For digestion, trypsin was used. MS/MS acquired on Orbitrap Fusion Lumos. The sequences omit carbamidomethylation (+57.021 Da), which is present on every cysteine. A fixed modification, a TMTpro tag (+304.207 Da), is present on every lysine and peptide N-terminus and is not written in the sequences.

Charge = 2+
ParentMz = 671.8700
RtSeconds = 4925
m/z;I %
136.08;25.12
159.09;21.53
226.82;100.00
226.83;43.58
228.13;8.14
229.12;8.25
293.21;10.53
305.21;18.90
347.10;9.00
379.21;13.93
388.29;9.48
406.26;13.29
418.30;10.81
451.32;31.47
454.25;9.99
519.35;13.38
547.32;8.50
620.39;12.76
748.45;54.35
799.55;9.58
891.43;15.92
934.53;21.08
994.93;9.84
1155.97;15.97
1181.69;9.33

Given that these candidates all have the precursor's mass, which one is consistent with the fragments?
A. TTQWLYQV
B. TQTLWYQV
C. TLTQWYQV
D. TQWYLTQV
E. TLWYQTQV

C, namely TLTQWYQV. In terms of matched b and y ions, the counts are 2 for A, 3 for B, 5 for C, 1 for D and 2 for E.

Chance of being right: 95%
Fragment assignments:
immonium Y 136.08
immonium W 159.09
y2-H2O 228.13
y2-NH3 229.12
intact tag 305.21
b1 406.26
b2 519.35
b3 620.39
b4 748.45
b5 934.53